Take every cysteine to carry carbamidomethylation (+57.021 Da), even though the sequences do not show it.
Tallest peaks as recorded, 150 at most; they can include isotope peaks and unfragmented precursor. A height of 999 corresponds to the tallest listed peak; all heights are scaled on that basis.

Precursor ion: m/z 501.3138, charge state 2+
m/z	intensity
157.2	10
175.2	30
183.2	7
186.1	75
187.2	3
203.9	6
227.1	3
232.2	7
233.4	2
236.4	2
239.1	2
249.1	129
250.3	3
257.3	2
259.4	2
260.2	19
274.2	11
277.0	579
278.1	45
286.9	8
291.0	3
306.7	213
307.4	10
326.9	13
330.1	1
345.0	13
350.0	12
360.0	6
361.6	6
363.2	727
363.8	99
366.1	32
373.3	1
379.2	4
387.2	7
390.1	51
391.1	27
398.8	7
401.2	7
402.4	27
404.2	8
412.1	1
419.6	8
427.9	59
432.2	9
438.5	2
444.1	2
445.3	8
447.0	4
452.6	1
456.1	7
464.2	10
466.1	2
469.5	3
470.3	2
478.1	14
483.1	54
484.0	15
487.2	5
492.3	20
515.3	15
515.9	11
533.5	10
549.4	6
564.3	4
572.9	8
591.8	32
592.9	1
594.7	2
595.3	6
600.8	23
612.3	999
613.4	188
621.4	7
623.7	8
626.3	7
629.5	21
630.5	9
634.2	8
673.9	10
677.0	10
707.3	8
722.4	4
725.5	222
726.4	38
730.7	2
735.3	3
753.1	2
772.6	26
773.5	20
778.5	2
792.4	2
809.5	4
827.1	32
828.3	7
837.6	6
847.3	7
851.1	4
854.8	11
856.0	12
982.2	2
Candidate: FEIPIKVR
Est. probability: 99%
Modified residues: none; Molecular formula: C48H80N12O11; Precursor mass error: +6.1 ppm; Matched intensity: 77%; Bond coverage: 5 of 7; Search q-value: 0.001; Species: Homo sapiens
Labelled peaks: 612.3 (y(5)) | 363.2 (y(6)(2+)) | 277.0 (b(2)) | 725.5 (y(6)) | 306.7 (y(5)(2+)) | 613.4 (y(5) M+1) | 249.1 (a(2)) | 427.9 (y(7)(2+)) | 390.1 (b(3)) | 726.4 (y(6) M+1) | 175.2 (y(1)) | 402.4 (y(3)) | 492.3 (parent-H2O(2+))

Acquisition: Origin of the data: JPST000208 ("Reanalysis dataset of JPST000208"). Organism: Homo sapiens. Protease: trypsin. The instrument in this experiment was LTQ Orbitrap Velos. Fragment m/z values are accurate only to about 0.5.